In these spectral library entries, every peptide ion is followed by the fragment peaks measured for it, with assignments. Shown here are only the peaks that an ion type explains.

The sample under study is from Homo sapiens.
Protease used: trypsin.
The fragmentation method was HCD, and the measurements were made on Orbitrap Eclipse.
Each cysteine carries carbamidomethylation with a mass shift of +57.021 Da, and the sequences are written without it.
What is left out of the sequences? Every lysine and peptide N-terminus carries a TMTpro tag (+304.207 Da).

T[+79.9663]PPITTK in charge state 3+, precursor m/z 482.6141
276.687 (6) "y2^2", 305.214 (26) "tag ion", 312.191 (5) "int(PIT)",
409.244 (4) "int(PPIT)", 451.319 (93) "y1", 485.303 (75) "b2-98",
486.228 (32) "b1", 534.356 (5) "y2-18", 552.367 (70) "y2",
583.280 (17) "b2", 635.404 (7) "y3-18", 653.414 (100) "y3",
695.439 (5) "b4-98", 748.487 (3) "y4-18", 766.498 (7) "y4",
845.539 (3) "y5-18"
Est. probability: 0.99

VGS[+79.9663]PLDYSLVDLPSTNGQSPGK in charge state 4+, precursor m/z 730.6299
136.075 (37) "imm Y", 157.097 (7) "int(PS-28)", 167.081 (9) "int(PS-18)",
173.128 (7) "int(SL-28)", 185.092 (10) "int(PS)", 201.123 (10) "int(SL)",
233.091 (5) "int(YS-18)", 251.102 (12) "int(YS)", 303.200 (43) "y3^2",
305.214 (12) "tag ion", 326.170 (10) "int(PLD)", 328.186 (9) "int(LVD)",
346.716 (7) "y4^2", 376.287 (5) "a1", 400.182 (6) "int(PSTN)",
404.282 (24) "b1", 451.320 (25) "y1", 457.203 (8) "int(PSTNG)",
461.304 (6) "b2", 508.341 (48) "y2", 530.326 (49) "b3-98",
585.262 (6) "int(PSTNGQ)", 605.394 (100) "y3", 627.378 (8) "b4-98",
628.302 (5) "b3", 629.838 (6) "y10-18^2", 638.844 (13) "y10^2",
692.426 (37) "y4", 740.462 (10) "b5-98", 838.438 (14) "b5",
855.488 (27) "b6-98", 877.505 (8) "y6", 953.465 (35) "b6",
1018.551 (6) "b7-98", 1185.548 (14) "b8-18"
Est. probability: 0.99